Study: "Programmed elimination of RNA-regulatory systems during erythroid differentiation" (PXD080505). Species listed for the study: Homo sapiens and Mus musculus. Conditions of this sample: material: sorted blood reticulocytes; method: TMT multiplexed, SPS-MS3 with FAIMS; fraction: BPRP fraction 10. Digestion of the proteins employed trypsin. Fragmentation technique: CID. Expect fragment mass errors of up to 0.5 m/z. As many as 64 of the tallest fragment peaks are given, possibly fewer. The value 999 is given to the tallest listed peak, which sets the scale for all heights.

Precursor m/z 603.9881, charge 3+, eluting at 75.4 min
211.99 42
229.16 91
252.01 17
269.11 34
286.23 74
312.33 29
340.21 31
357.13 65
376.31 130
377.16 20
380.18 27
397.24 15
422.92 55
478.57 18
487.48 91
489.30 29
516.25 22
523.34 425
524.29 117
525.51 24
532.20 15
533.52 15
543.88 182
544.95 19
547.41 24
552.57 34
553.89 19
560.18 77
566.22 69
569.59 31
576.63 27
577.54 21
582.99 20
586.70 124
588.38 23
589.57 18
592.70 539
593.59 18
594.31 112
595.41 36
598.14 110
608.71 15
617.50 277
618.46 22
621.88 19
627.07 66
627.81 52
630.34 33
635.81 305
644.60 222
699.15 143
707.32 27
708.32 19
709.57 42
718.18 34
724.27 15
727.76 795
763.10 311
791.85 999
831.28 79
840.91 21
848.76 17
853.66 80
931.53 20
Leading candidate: NNGAGYFLEHLAFK(tmt) (confidence 99%)
Modifications: a TMT 6/10/11-plex tag on K14
Monoisotopic mass: 1808.9413 Da
Share of listed intensity explained: 68%
Backbone bonds with an ion: 11 of 13
Residues whose order the peaks leave open: H10-L11
What each peak is: b2 at 229.16 | b3-NH3 at 269.11 | b3 at 286.23 | b4-NH3 at 340.21 | b4 at 357.13 | y1 at 376.31 | y1 isotope at 377.16 | y5^2+ at 422.92 | y6^2+ at 487.48 | y2 at 523.34 | y2 isotope at 524.29 | y7^2+ at 543.88 | b6-NH3 at 560.18 | y3 at 594.31 | y3 isotope at 595.41 | prec-H2O^3+ at 598.14 | y8^2+ at 617.50 | b12^2+ at 644.60 | y9^2+ at 699.15 | y10^2+ at 727.76 | y11^2+ at 763.10 | y12^2+ at 791.85